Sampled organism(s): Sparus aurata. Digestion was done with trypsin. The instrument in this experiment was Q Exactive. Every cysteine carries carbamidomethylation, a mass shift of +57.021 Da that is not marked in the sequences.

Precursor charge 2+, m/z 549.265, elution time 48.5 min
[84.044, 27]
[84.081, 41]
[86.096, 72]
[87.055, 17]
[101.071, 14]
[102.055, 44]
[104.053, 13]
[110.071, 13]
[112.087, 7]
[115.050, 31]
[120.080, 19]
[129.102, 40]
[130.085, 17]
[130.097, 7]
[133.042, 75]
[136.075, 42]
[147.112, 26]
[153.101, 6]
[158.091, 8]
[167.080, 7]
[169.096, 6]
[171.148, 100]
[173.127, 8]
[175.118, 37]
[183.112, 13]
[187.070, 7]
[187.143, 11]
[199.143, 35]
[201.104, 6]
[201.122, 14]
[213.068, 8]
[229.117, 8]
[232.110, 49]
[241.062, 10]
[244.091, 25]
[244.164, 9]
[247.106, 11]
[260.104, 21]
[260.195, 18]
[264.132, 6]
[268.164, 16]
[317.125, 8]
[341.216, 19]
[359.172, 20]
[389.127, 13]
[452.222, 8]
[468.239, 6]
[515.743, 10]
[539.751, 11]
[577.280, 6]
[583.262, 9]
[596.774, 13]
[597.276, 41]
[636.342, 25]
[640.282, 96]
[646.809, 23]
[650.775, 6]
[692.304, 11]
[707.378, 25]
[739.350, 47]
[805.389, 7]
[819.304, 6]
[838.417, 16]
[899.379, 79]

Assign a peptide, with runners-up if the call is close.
{"VVCVGMNYR": "99%"}

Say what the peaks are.
- imm. N, 87.055
- imm. M, 104.053
- imm. R-NH3, 112.087
- imm. C(cam), 133.042
- imm. Y, 136.075
- y1-NH3, 158.091
- a2, 171.148
- y1, 175.118
- b2, 199.143
- internal CVG, 317.125
- b3, 359.172
- y3, 452.222
- y4, 583.262
- y5, 640.282
- y6, 739.350
- y7, 899.379

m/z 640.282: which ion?
Ion: y5. m/z: 640.282. Corresponds to the last 5 residues (GMNYR), charge 1+.

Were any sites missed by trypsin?
None were missed.

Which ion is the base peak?
The peak at m/z 171.148 is assigned to a2, which represents the first 2 residues (VV), charge 1+, minus CO.

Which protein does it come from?
Fumarylacetoacetate hydrolase domain containing 2A (FAHD2A, A0A671U587), residues 134 to 142.